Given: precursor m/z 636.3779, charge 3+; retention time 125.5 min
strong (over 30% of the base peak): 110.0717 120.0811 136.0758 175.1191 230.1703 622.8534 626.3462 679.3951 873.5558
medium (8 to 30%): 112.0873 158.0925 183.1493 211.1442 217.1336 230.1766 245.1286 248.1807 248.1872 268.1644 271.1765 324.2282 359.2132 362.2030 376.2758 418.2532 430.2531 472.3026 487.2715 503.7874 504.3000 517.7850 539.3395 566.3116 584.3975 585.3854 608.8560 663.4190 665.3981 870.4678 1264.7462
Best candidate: [TMT6plex]-EQRPFFPILYVIR (0.99)
Modifications: a TMT 6/10/11-plex tag on the N-terminus
Chemical formula: C90[13C]4H144N21[15N]O20
Calculated monoisotopic mass: 1906.1032 Da
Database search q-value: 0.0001
Protein match: Protein transport protein Sec24A (SEC24A, O95486)
Neutral mass: 1906.112 Da
Peak identities: 112.0873 imm R-NH3 | 120.0811 imm F | 136.0758 imm Y | 158.0925 y1-NH3 | 175.1191 y1 | 183.1493 internal PI-CO | 211.1442 internal PI | 217.1336 internal PF-CO | 230.1703 intact tag | 245.1286 internal PF | 271.1765 y2-NH3 | 324.2282 internal PIL | 359.2132 b1 | 362.2030 b4-NH3^2+ | 487.2715 b2 | 517.7850 b6^2+ | 566.3116 b7^2+ | 622.8534 b8^2+ | 626.3462 b3-NH3 | 663.4190 y5 | 679.3951 b9^2+ | 870.4678 b5-NH3 | 873.5558 y7 | 1264.7462 y10

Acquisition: The sample material stems from Homo sapiens. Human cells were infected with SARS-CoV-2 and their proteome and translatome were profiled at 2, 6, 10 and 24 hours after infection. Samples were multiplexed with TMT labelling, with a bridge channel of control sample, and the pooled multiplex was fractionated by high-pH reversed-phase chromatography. Recorded for this sample: run type: fraction series; material: cells; fraction: 8. The peptides come from proteins digested with trypsin. Run on Q Exactive HF, fragmented with HCD.